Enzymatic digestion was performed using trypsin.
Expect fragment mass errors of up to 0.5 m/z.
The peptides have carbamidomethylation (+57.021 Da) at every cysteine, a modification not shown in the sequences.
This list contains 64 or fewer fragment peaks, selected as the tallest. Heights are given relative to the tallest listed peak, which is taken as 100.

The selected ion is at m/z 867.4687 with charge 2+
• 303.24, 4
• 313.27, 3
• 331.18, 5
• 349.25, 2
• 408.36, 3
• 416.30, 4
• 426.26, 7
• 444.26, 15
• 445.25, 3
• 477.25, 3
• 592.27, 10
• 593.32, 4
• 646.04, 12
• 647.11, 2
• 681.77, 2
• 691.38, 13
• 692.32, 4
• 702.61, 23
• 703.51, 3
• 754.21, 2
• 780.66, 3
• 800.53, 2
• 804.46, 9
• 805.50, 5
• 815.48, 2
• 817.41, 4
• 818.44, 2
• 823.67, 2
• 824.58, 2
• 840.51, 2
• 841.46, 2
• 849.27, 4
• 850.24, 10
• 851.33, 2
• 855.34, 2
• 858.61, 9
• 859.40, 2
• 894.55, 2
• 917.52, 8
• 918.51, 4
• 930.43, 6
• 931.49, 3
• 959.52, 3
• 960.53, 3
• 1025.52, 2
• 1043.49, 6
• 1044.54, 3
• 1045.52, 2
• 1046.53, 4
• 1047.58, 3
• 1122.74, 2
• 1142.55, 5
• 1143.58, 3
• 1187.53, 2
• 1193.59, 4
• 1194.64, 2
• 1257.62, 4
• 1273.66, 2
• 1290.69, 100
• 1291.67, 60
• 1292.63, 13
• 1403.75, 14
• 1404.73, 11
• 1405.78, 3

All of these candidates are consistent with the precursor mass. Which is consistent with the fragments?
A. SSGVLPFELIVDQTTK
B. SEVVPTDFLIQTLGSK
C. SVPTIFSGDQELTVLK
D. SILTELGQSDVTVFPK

A, SSGVLPFELIVDQTTK.

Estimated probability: 99%
Labelled peaks:
  303.24 a4
  313.27 b4-H2O
  349.25 y3
  416.30 a5
  426.26 b5-H2O
  444.26 b5
  445.25 b5 M+1
  477.25 y4
  592.27 y5
  593.32 y5 M+1
  646.04 y11++
  691.38 y6
  692.32 y6 M+1
  702.61 y12++
  780.66 y14++
  804.46 y7
  805.50 y7 M+1
  817.41 b8
  818.44 b8 M+1
  858.61 p-H2O++
  917.52 y8
  918.51 y8 M+1
  930.43 b9
  931.49 b9 M+1
  1025.52 b10-H2O
  1043.49 b10
  1044.54 b10 M+1
  1046.53 y9
  1047.58 y9 M+1
  1142.55 b11
  1143.58 b11 M+1
  1193.59 y10
  1194.64 y10 M+1
  1257.62 b12
  1273.66 y11-NH3
  1290.69 y11
  1291.67 y11 M+1
  1403.75 y12
  1404.73 y12 M+1